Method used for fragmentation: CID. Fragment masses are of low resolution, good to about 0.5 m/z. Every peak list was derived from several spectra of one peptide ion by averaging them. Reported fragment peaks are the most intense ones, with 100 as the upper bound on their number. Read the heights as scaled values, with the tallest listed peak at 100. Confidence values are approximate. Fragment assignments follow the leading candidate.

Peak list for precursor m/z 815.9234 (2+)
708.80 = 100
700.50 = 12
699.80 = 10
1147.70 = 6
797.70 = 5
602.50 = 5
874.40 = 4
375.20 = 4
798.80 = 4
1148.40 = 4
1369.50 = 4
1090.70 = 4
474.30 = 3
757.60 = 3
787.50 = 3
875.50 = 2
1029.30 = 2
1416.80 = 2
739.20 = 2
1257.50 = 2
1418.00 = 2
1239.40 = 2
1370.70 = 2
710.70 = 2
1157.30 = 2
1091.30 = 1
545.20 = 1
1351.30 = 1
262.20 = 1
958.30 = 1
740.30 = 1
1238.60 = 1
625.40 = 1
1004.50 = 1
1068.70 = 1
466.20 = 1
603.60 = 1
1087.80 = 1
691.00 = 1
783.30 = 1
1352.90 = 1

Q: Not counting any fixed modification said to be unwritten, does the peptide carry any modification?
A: No, none to report.

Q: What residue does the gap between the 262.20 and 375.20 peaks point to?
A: The step is 113.00; leucine or isoleucine (L/I) has residue mass 113.08 and matches it.

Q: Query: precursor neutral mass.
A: It comes to 1629.832 Da, via (m/z − 1.00728) × 2.

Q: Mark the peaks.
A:
y2: 262.20
y3: 375.20
y4: 474.30
y6: 602.50
y6 M+1: 603.60
y15-H2O^2: 699.80
y15^2: 708.80
b8: 757.60
y8: 787.50
y9: 874.40
y9 M+1: 875.50
b11: 1029.30
y11: 1090.70
y12: 1147.70
b15: 1369.50
b15 M+1: 1370.70
y15: 1416.80
y15 M+1: 1418.00

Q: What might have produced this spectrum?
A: TLPATGSESNAGAVISR
Conf.: 0.99

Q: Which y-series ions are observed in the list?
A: y2, y3, y4, y6, y8, y9, y11, y12 and y15.

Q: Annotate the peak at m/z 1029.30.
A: m/z 1029.30 represents b11, namely the first 11 residues (TLPATGSESNA), charge 1+.

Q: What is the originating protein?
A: NADPH-dependent aldehyde reductase YqhD (yqhD, Q46856), residues 138 to 154.